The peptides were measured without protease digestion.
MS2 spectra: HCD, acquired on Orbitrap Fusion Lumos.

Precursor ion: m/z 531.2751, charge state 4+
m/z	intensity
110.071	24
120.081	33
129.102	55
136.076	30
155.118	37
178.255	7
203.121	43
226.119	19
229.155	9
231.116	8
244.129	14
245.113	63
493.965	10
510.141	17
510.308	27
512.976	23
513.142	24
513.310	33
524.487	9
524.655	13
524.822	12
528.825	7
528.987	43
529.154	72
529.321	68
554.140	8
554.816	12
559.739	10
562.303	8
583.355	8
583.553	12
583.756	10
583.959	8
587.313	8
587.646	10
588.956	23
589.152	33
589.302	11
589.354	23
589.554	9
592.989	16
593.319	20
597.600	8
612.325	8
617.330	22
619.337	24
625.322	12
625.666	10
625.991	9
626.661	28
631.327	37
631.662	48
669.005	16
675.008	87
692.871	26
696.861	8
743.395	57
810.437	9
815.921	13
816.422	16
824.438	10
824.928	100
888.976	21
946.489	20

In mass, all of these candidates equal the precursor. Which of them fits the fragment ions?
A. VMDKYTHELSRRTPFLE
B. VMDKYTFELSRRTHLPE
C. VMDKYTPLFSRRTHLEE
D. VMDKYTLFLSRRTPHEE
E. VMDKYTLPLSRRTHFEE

Select B (VMDKYTFELSRRTHLPE).

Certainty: 99%
Annotation: imm. H (110.071) | imm. F (120.081) | imm. Y (136.076) | a(2) (203.121) | b(2) (231.116) | DK internal (244.129) | y(2) (245.113) | y(9)++ (554.816) | y(14)+++ (592.989) | y(14)+++ iso1 (593.319) | y(10)++ (619.337) | b(15)+++ (626.661) | y(15)+++ (631.327) | y(15)+++ iso1 (631.662) | y(16)+++ (675.008) | y(11)++ (692.871) | y(12)++ (743.395) | y(13)-H2O++ (815.921) | y(13)-NH3++ (816.422) | y(13)++ (824.928) | y(14)++ (888.976) | y(15)++ (946.489)